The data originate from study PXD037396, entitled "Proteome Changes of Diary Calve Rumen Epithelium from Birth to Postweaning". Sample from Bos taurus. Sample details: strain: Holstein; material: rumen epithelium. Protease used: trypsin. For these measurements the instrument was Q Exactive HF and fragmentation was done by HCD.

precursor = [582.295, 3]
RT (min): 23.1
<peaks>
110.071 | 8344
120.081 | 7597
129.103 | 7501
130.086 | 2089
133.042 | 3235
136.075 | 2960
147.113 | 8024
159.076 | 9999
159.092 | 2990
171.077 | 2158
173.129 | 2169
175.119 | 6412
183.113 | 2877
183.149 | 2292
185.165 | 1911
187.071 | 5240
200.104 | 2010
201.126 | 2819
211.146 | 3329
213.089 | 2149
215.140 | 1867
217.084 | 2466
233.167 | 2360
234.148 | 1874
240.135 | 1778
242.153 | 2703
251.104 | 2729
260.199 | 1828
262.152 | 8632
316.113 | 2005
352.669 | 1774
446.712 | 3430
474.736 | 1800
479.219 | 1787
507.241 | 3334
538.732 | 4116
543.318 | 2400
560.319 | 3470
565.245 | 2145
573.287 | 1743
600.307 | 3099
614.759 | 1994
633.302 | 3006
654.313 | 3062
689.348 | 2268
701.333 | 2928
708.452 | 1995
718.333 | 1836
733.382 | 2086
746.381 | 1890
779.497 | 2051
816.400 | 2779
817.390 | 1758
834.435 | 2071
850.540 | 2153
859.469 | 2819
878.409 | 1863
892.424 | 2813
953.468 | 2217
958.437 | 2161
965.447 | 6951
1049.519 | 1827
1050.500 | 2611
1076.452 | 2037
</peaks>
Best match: LC(+57.02)RPC(+57.02)QAAVEHYIK, 90%
Modified residues: carbamidomethylation on C2 and carbamidomethylation on C5 | Molecular formula: C75H121N23O21S2 | Monoisotopic mass: 1743.8549 Da | Bond coverage: 6 of 13 | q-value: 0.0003 | Protein: Transmembrane protein 201 (TMEM201, Q32PF0) | Residues: 163-176 | Species: Bos taurus | Order taken from the database: C2-A7, V9-E10, H11-Y12
Fragment assignments: 110.07 immonium H; 147.11 y1+; 129.10 y1-H2O+; 560.32 y4+; 133.04 immonium C(cam); 136.08 immonium Y; 859.47 y7+; 816.40 y13++; 130.09 y1-NH3+; 260.20 y2+; 479.22 b8++